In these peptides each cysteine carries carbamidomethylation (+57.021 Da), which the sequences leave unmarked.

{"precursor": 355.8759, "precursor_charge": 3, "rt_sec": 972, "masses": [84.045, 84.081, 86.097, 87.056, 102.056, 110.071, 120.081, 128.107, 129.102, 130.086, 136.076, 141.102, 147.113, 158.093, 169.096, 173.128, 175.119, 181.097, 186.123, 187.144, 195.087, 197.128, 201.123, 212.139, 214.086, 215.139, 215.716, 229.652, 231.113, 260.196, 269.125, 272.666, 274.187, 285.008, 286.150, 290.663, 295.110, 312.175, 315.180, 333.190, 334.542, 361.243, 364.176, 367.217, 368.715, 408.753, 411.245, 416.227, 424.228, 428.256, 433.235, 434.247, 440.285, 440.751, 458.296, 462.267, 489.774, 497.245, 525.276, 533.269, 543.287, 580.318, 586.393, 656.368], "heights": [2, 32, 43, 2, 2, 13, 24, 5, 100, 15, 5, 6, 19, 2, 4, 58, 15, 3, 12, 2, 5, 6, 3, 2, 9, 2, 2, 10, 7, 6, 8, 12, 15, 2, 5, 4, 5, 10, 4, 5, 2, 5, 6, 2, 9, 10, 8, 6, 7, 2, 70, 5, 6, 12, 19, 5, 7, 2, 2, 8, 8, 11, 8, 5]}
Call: GKFM(ox)KPTLK
Reliability: near certain, 99%
Competing matches: none found
Modifications: oxidation on M4 | Precursor error: +0.6 ppm | Intensity explained: 48% | Cleavages seen: 7 of 8 | Observed mass: 1064.606 Da
Assigned peaks: 84.081 (immonium K-NH3), 86.097 (immonium L/I), 120.081 (immonium F), 129.102 (y1-H2O), 130.086 (y1-NH3), 147.113 (y1), 158.093 (b3-H2O++), 169.096 (b2-NH3), 186.123 (b2), 229.652 (y4++), 260.196 (y2), 315.180 (b3-H2O), 333.190 (b3), 334.542 (prec-CH4SO+++), 361.243 (y3), 367.217 (y6++), 408.753 (y7-CH4SO++), 416.227 (b4-CH4SO), 440.285 (y4-H2O), 440.751 (y7++), 458.296 (y4), 586.393 (y5)

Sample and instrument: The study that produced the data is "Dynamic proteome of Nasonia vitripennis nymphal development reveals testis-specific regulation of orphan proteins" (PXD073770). The specimen is from Nasonia vitripennis. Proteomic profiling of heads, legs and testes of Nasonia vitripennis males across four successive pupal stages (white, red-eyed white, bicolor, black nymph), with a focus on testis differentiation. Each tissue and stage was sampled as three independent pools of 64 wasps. Digestion protease: trypsin. The instrument was Q Exactive HF.